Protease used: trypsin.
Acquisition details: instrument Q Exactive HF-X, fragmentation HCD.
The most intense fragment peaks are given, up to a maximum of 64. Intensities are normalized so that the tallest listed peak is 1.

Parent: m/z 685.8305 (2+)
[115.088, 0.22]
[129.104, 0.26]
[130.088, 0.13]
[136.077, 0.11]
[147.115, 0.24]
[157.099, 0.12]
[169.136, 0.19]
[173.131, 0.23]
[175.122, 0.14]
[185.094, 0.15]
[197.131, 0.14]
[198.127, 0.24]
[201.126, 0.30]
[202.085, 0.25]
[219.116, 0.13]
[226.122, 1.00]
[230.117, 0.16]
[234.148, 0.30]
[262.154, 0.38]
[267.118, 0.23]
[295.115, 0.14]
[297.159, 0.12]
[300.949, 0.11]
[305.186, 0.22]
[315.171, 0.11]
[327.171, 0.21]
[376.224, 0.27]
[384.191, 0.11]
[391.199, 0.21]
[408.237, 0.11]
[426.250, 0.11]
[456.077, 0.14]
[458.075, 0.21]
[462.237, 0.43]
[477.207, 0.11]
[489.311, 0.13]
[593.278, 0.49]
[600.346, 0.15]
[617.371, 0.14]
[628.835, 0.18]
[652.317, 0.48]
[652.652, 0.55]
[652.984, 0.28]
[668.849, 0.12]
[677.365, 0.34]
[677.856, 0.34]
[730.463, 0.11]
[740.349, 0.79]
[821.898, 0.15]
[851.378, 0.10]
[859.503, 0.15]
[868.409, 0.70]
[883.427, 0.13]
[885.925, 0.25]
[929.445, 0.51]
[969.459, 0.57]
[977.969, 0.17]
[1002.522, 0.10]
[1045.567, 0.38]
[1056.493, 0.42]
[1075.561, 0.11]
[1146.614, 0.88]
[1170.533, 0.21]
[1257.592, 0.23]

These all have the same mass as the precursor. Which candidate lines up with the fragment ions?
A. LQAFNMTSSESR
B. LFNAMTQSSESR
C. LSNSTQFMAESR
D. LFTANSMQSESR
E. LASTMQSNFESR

Answer: C

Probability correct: 0.99
Peaks accounted for:
  173.131 a2
  175.122 y1
  201.126 b2
  262.154 y2
  297.159 b3-H2O
  315.171 b3
  384.191 b4-H2O
  391.199 y3
  462.237 y4
  593.278 y5
  740.349 y6
  851.378 y7-NH3
  868.409 y7
  969.459 y8
  1056.493 y9
  1170.533 y10